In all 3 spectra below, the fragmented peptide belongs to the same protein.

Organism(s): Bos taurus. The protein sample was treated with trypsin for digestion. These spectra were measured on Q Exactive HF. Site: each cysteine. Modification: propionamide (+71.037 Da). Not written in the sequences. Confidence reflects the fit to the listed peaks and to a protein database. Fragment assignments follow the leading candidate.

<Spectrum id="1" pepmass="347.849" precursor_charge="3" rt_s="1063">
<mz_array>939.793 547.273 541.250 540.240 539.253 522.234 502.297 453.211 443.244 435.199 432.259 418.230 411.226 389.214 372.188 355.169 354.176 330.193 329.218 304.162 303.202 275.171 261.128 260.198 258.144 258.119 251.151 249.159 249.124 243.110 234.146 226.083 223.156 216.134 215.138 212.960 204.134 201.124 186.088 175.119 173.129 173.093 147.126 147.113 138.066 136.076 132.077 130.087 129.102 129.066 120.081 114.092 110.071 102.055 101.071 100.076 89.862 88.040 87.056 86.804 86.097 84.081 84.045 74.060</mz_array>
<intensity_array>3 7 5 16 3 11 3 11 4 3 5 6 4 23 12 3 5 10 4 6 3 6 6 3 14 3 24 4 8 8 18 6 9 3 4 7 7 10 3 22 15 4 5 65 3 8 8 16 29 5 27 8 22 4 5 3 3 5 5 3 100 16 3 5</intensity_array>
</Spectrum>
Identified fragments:
y1: 147.113
y1++: 74.060
y2: 275.171
y3: 389.214
y4: 502.297
b2: 251.151
b4: 453.211
b5: 540.240
y1-H2O: 129.102
y1-NH3: 130.087
y2-NH3: 258.144
y3-NH3: 372.188
b4-H2O: 435.199
b5-H2O: 522.234
a2: 223.156
int. LS-CO: 173.129
int. LS: 201.124
int. NQ: 243.110
immonium Q-NH3: 84.045
immonium K-NH3: 84.081
immonium L/I: 86.097
immonium N: 87.056
immonium D: 88.040
immonium Q: 101.071
immonium H: 110.071
Plausible peptides:
#1 HLSDSINQK	99%

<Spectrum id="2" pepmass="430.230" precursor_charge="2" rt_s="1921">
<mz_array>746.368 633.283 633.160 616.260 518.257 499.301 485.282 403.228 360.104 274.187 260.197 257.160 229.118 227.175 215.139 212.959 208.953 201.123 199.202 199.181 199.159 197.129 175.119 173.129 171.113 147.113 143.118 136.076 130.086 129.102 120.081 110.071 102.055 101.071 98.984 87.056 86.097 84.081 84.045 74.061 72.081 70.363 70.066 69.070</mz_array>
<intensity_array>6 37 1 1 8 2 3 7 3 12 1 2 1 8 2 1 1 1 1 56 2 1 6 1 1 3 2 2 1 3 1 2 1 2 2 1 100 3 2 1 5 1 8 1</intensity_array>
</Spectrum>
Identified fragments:
y1: 175.119
y2: 274.187
y3: 403.228
y4: 518.257
y5: 633.283
y6: 746.368
b2: 227.175
y2-NH3: 257.160
y5-NH3: 616.260
a2: 199.181
int. ID-CO: 201.123
int. ID: 229.118
int. DDE: 360.104
immonium V: 72.081
immonium E-H2O: 84.045
immonium L/I: 86.097
immonium E: 102.055
Plausible peptides:
#1 LIDDEVR	99%

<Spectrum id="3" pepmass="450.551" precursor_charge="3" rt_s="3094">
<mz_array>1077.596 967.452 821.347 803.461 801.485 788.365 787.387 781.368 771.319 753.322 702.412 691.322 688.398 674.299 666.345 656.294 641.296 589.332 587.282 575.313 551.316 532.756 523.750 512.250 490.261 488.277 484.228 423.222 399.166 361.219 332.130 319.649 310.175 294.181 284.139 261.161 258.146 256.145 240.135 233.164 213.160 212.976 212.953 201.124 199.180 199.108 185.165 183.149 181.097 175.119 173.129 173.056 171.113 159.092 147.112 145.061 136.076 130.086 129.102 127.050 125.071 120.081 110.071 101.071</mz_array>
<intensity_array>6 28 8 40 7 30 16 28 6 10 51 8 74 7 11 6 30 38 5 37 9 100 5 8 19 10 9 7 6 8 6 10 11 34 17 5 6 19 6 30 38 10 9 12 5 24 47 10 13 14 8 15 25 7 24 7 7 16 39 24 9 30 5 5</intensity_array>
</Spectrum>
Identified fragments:
y1: 147.112
y2: 294.181
y3: 423.222
y4: 551.316
y5: 666.345
y6: 781.368
y7: 967.452
y7++: 484.228
y8++: 532.756
b2: 173.056
y1-H2O: 129.102
y1-NH3: 130.086
y8-H2O++: 523.750
a2: 145.061
a3: 258.146
int. PWD: 399.166
int. DIPW: 512.250
immonium F: 120.081
immonium W: 159.092
Plausible peptides:
#1 GDIPWDDKEFK	99%

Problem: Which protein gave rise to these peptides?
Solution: Mitochondrial inner membrane m-AAA protease component AFG3L2 (AFG3L2, Q2KJI7).

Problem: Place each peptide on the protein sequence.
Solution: GDIPWDDKEFK (135-145), HLSDSINQK (536-544), LIDDEVR (697-703).

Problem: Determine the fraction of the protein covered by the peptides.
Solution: 27/805 residues (3%).